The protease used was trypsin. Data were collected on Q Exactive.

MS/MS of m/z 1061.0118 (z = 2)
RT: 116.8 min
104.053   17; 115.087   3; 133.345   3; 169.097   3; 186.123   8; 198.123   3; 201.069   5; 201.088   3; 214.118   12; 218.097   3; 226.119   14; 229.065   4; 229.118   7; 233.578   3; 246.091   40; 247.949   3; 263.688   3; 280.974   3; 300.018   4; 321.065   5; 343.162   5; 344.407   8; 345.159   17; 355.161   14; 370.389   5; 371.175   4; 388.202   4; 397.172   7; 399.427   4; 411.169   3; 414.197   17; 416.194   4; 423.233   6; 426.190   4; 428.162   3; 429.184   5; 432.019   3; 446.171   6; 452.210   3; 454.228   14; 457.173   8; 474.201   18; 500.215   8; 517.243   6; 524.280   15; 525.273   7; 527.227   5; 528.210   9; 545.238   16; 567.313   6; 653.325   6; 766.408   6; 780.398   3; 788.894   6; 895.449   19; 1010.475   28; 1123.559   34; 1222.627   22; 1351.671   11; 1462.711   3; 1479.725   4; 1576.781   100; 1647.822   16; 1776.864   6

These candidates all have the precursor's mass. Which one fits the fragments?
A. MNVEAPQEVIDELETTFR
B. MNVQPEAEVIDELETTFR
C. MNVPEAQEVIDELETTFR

Result: A, MNVEAPQEVIDELETTFR. The counts of b and y ions that match are 18 for A, 12 for B and 13 for C.

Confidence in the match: almost certain
Peak assignments: y13+ (1576.781), b2+ (246.091), y9+ (1123.559), y8+ (1010.475), y10+ (1222.627), y7+ (895.449), b4+ (474.201), imm. M (104.053), internal NVEA (414.197), b3+ (345.159), y14+ (1647.822), b5+ (545.238), y4+ (524.280), internal PQE (355.161), internal PQ (226.119), internal PQEV (454.228), internal NV (214.118), y11+ (1351.671), b5-NH3+ (528.210), internal NV-CO (186.123), b4-NH3+ (457.173), internal VE (229.118), y3+ (423.233), y5+ (653.325), y15+ (1776.864), a5+ (517.243), y13++ (788.894), y6+ (766.408), internal PQEVI (567.313), b5-H2O+ (527.227), internal NVE (343.162), b2-NH3+ (229.065), y12+ (1479.725), internal PQ-CO (198.123), a2+ (218.097), internal AP (169.097), internal EA (201.088), y12-NH3+ (1462.711)